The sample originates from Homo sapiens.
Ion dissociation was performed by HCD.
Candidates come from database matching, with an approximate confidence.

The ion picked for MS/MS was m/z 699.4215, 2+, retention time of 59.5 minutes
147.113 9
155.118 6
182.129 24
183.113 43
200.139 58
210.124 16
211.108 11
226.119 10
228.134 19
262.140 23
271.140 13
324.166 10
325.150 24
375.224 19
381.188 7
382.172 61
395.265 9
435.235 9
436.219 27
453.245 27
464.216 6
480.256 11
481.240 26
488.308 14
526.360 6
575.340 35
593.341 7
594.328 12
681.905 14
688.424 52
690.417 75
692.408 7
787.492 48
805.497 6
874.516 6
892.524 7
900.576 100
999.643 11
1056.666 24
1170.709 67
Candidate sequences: {"QVNGVLVLSLLDK": "99%"}
Formula: C63H112N16O19; Precursor error: -0.4 ppm; Intensity explained: 80%; Bonds covered: 11 of 12; Protein's organism: Homo sapiens; Measured neutral mass: 1396.828 Da
Labelled peaks:
147.113 9 y1
155.118 6 unknown
182.129 24 unknown
183.113 43 unknown
200.139 58 a2
210.124 16 b2-18
211.108 11 b2-17
226.119 10 unknown
228.134 19 b2
262.140 23 y2
271.140 13 int VNG
324.166 10 b3-18
325.150 24 b3-17
375.224 19 y3
381.188 7 b4-18
382.172 61 b4-17
395.265 9 unknown
435.235 9 unknown
436.219 27 unknown
453.245 27 unknown
464.216 6 unknown
480.256 11 b5-18
481.240 26 b5-17
488.308 14 y4
526.360 6 unknown
575.340 35 y5
593.341 7 b6-18
594.328 12 b6-17
681.905 14 unknown
688.424 52 y6
690.417 75 precursor-18(2+)
692.408 7 b7-18
787.492 48 y7
805.497 6 b8-18
874.516 6 unknown
892.524 7 b9-18
900.576 100 y8
999.643 11 y9
1056.666 24 y10
1170.709 67 y11